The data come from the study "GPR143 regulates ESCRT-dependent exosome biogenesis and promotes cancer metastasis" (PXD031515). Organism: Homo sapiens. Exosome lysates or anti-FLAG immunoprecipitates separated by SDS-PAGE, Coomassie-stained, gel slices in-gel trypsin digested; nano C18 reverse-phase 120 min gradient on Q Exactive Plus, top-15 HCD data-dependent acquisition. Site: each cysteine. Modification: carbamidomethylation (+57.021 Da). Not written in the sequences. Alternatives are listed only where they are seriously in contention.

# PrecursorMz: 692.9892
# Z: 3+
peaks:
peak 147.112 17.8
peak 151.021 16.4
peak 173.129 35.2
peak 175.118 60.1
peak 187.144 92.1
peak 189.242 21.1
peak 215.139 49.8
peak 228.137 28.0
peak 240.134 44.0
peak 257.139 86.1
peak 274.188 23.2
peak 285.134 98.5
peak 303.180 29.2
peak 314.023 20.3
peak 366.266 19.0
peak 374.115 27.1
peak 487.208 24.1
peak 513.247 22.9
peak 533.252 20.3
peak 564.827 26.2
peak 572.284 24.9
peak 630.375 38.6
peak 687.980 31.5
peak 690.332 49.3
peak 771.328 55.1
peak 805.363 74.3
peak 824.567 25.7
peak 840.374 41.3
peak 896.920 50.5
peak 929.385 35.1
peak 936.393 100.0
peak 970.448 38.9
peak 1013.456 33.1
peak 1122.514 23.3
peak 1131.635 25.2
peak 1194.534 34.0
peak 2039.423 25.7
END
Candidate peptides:
  HFIDEELEKMDCVQQR [99%]
Molecular formula: C87H137N25O30S2 | Calculated mass: 2075.9405 Da | Share of listed intensity explained: 56% | Cleavages seen: 11 of 15 | Measured neutral mass: 2075.946 Da | Order not shown by the fragments: L7-E8, C12-Q14
Labelled peaks:
175.118	y1
228.137	internal-VQ
257.139	a2
285.134	b2
303.180	y2
374.115	internal-DEE
487.208	internal-IDEE
513.247	b4
690.332	y5
771.328	b6
805.363	y6
840.374	y13++
896.920	y14++
936.393	y7
970.448	y15++
1013.456	b8